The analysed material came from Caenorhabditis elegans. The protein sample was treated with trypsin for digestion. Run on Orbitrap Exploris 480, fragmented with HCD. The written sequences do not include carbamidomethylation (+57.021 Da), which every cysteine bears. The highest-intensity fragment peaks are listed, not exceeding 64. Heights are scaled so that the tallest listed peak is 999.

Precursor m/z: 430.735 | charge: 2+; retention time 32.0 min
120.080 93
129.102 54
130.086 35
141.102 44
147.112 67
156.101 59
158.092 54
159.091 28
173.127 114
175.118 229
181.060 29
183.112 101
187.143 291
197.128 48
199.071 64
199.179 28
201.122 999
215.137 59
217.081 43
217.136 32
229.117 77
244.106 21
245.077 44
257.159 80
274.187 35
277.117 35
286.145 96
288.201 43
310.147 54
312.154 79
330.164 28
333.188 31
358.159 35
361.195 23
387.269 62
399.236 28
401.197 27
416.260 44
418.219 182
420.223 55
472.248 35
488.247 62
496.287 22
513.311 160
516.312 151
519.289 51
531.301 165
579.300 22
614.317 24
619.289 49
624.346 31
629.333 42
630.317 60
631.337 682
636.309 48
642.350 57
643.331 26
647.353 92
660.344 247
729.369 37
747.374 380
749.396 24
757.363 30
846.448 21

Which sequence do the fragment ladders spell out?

The precursor is at m/z 430.735, its charge is 2+, and its neutral mass is 859.455 Da.

y-ion series, C-terminus onward, starting at 19.018 (water plus a proton):
y1 175.118: +156.100 = R
y2 361.195: +186.077 = W
y3 418.219: +57.024 = G
y4 531.301: +113.082 = L/I
y5 660.344: +129.043 = E
y6 747.374: +87.030 = S
What is left from the last y ion to MH+: 113.09 = L/I

Series: b; read from: N-terminus; start: a proton (1.007):
b2 201.122: +200.115 = perhaps L/I + S, or T + V (order unknown)
b3 330.164: +129.042 = E

It matches LSEIGWR, which is 859.455 Da by calculation. Caveat: nothing in these steps tells L from I.

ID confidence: near certain, 99%
Interpreted peaks: [(158.092, "y1-NH3"), (159.091, "imm. W"), (173.127, "a2"), (175.118, "y1"), (183.112, "b2-H2O"), (199.071, "internal SE-H2O"), (201.122, "b2"), (217.081, "internal SE"), (244.106, "internal GW"), (312.154, "b3-H2O"), (330.164, "b3"), (361.195, "y2"), (418.219, "y3"), (531.301, "y4"), (660.344, "y5"), (729.369, "y6-H2O"), (747.374, "y6")]